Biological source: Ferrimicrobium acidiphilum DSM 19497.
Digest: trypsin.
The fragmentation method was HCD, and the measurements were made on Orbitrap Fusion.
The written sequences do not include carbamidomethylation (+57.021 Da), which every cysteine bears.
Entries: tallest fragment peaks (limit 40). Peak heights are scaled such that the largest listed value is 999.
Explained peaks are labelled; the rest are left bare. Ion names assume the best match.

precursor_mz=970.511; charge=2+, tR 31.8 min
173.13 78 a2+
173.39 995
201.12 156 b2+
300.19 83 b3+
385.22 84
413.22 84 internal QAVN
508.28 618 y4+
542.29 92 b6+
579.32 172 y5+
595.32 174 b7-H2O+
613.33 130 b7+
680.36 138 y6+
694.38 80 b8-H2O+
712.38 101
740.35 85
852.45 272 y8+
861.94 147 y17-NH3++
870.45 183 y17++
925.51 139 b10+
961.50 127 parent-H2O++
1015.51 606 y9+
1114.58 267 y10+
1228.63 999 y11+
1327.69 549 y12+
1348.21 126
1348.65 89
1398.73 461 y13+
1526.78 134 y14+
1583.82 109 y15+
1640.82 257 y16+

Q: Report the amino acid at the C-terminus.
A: K, lysine.

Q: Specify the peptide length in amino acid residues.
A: Peptide length = 19 residues.

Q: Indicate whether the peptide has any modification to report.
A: No modification to report.

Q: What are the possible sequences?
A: SIVGGQAVNVYTATAPYTK [0.99]

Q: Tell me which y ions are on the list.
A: y4, y5, y6, y8, y9, y10, y11, y12, y13, y14, y15, y16 and y17.